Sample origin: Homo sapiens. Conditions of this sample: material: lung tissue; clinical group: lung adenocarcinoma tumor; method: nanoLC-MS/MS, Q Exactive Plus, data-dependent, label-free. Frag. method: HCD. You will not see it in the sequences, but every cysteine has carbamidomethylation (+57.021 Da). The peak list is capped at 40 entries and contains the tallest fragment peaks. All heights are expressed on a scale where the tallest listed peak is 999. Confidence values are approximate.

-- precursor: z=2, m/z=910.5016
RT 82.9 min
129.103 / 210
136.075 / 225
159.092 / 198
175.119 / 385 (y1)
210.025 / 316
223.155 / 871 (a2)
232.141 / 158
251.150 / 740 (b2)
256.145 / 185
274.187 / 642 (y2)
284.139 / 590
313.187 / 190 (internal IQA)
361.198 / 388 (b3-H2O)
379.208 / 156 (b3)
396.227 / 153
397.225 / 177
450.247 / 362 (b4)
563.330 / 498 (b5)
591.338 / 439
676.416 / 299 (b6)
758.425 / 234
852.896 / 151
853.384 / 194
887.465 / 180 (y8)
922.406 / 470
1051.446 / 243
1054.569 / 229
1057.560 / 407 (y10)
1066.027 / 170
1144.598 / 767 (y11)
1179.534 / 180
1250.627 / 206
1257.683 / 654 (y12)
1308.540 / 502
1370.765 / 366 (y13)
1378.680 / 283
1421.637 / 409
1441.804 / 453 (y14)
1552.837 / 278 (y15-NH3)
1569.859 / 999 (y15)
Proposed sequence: HIQALISGIEAQLGDVR, high
Modifications: none | Monoisotopic mass: 1818.9952 Da | Error: -3.6 ppm | Share of listed intensity explained: 59% | Backbone bonds with an ion: 9 of 16 | Protein match: Keratin, type I cytoskeletal 19 (KRT19, P08727) | Residues the ladder does not order: H1-I2, G8-I9, E10-D15